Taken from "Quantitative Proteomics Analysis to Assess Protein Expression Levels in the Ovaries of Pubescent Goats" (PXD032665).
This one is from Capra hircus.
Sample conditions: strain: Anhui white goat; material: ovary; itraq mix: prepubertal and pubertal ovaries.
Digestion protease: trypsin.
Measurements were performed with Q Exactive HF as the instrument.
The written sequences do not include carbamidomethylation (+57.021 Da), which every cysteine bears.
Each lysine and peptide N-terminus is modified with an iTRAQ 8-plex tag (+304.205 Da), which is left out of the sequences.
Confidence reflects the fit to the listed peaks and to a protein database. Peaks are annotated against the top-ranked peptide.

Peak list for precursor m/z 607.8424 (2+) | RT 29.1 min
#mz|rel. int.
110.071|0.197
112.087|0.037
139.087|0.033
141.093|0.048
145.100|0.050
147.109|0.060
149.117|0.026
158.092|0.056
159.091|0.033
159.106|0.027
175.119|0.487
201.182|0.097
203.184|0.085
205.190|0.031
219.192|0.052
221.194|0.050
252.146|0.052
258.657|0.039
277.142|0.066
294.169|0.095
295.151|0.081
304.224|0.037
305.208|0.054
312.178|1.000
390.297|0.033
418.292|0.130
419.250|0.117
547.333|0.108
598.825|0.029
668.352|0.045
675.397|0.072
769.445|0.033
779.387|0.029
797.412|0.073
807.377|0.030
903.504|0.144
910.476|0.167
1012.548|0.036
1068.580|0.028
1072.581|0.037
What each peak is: imm(H) = 110.071, imm(R-NH3) = 112.087, y1-NH3 = 158.092, y1 = 175.119, y2-H2O = 294.169, y2-NH3 = 295.151, y2 = 312.178, a1 = 390.297, b1 = 418.292, b2 = 547.333, y5 = 668.352, b3 = 675.397, y6-H2O = 779.387, b5 = 903.504
ID: LEQLDHR
Conf.: confident
PTMs: only the fixed ones
Calculated mass: 1213.6722 Da
Error: -1.6 ppm
Share of listed intensity explained: 64%
Cleavages seen: 5 of 6
Stretches of unproven order: L4-D5